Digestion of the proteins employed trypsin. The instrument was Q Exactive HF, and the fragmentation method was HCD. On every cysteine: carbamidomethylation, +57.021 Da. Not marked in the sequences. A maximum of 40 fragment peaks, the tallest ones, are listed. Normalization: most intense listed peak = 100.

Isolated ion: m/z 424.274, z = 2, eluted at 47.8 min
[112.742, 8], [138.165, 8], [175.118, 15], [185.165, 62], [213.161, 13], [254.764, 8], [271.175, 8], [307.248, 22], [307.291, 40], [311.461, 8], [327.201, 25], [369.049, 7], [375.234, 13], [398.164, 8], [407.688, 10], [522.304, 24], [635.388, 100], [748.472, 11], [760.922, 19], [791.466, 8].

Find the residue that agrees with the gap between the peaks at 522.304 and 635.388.
A residue mass of 113.084, that of leucine or isoleucine (L/I), matches the observed gap of 113.084.

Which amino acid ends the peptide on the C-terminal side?
It is arginine (R).

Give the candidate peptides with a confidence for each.
  VLLFSLR, probability 99%

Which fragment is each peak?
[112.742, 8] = none, [138.165, 8] = none, [175.118, 15] = y1, [185.165, 62] = a2, [213.161, 13] = b2, [254.764, 8] = none, [271.175, 8] = y2-NH3, [307.248, 22] = none, [307.291, 40] = none, [311.461, 8] = none, [327.201, 25] = none, [369.049, 7] = none, [375.234, 13] = y3, [398.164, 8] = none, [407.688, 10] = none, [522.304, 24] = y4, [635.388, 100] = y5, [748.472, 11] = y6, [760.922, 19] = none, [791.466, 8] = none.

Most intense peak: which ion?
mz=635.388; ion=y5; description=the last 5 residues (LFSLR), charge 1+